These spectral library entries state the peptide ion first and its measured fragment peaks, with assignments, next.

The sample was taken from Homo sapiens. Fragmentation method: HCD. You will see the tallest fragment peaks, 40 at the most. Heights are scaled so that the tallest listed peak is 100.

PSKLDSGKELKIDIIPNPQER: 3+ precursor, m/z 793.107
129.102,36
136.076,5
137.116,11
157.097,5 b3++
175.118,6 y1
185.092,5 b2
201.123,5
216.134,10 internal-SK
313.186,11 b3
370.688,8 y6++
408.259,6 b4-H2O
426.272,11 b4
529.271,9 y4
541.296,9 b5
592.337,11 b11++
639.872,5 b12-H2O++
648.880,12 b12++
706.395,10 b13++
706.893,12 b13++ iso1
714.408,4
727.434,4
740.367,100 y6
749.437,4
762.936,22 b14++
805.478,5
819.477,30 b15++
853.453,20 y7
871.482,4
884.480,7
919.012,5 y16++
966.537,12 y8
976.521,7 y17++
977.024,10 y17++ iso1
1033.074,9 y18++
1034.063,5
1055.571,5 b10
1081.563,20 y9
1099.608,4
1194.645,11 y10
1212.678,5
Certainty: almost certain, 99%

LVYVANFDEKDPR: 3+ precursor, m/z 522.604
110.071,1
120.081,9 imm(F)
129.066,2
129.102,2
136.075,19 imm(Y)
147.113,1
173.128,3
175.119,11 y1
185.164,38 a2
186.087,2 internal-AN
199.180,4
213.159,12 b2
217.133,5
235.144,18 internal-VY-CO
245.128,4
254.161,2 y2-H2O
255.143,3 y2-NH3
263.139,8 internal-VY
272.073,2
272.171,100 y2
279.134,4
376.183,4
377.215,2
458.133,1
458.250,1
488.196,2 internal-DEKD
571.334,2
635.268,2
686.363,1
749.309,3
757.400,2
759.359,2 y6
820.355,10
906.430,2 y7
919.417,4
933.470,3
1020.468,2 y8
1064.470,2
1082.476,10
1091.514,5 y9
Certainty: almost certain, 99%

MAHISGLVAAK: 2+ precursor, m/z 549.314
110.072,91 imm(H)
129.103,41 y1-H2O
130.087,26 y1-NH3
138.067,9
147.114,34 y1
175.091,8 a2
178.135,11
200.141,10 y2-H2O
209.105,21 internal-AH
218.151,32 y2
223.157,56 internal-HI-CO
251.152,42 internal-HI
258.146,17 internal-ISG
289.189,44 y3
322.135,36 b3-H2O
322.189,9 internal-AHI
329.184,7
340.146,94 b3
357.215,13 internal-SGLV
383.230,7
388.257,17 y4
400.213,7
410.244,10
425.234,11 a4
428.253,21
448.275,16 y9++
453.229,9 b4
481.280,10
499.290,13
508.292,9
558.365,17 y6
597.284,8 b6
607.358,14
645.397,100 y7
678.399,16
682.376,6 a7
710.369,25 b7
749.435,8
758.481,63 y8
809.438,12 b8
Certainty: almost certain, 99%